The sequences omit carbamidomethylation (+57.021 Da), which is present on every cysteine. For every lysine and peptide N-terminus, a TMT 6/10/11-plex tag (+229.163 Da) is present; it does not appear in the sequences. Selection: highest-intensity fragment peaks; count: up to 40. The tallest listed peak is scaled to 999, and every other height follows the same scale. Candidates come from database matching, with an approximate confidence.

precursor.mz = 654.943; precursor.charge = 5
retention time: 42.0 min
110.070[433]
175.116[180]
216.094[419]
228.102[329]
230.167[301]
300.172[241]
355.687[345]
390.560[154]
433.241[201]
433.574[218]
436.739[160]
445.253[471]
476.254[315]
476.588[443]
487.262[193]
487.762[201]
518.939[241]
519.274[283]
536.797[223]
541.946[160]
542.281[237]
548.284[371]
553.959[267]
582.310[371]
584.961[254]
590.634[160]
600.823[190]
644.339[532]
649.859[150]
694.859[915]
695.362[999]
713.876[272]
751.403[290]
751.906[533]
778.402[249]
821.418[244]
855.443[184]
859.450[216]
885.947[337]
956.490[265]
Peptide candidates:
#1 SQHQTKEEQSQITSQVTGQIGWRR (confidence 99%)
Monoisotopic mass: 3269.7271 Da; Matched intensity: 72%; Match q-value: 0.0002; From protein: AP-2 complex subunit mu (Ap2m1, P84091); Position in protein: 140-163; Species: Mus musculus
Peak identities: [(695.362, "y12 2+ M+1"), (694.859, "y12 2+"), (644.339, "y11 2+"), (445.253, "b2"), (476.588, "b8 3+ M+1"), (110.070, "imm(H)"), (216.094, "int. QS"), (582.310, "b3"), (355.687, "b4 2+"), (476.254, "b8 3+"), (230.167, "tag ion"), (751.403, "y13 2+"), (519.274, "b9 3+ M+1"), (713.876, "b8 2+"), (956.490, "y8-NH3"), (821.418, "b10 2+"), (518.939, "b9 3+"), (536.797, "y9 2+"), (433.574, "b7 3+ M+1"), (487.762, "y8 2+ M+1"), (433.241, "b7 3+"), (487.262, "y8 2+"), (600.823, "y10 2+"), (855.443, "y7-NH3"), (175.116, "y1"), (436.739, "y7 2+"), (590.634, "b11 3+")]

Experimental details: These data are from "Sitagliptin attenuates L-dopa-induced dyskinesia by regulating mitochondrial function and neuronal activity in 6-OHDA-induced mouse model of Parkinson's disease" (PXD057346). The sample was taken from Mus musculus. Sample details: run type: fraction series; material: striatum; mixed conditions: vehicle + L-dopa and sitagliptin + L-dopa; fraction: fraction 05. Proteins were digested with trypsin. For these measurements the instrument was Orbitrap Exploris 240 and fragmentation was done by HCD.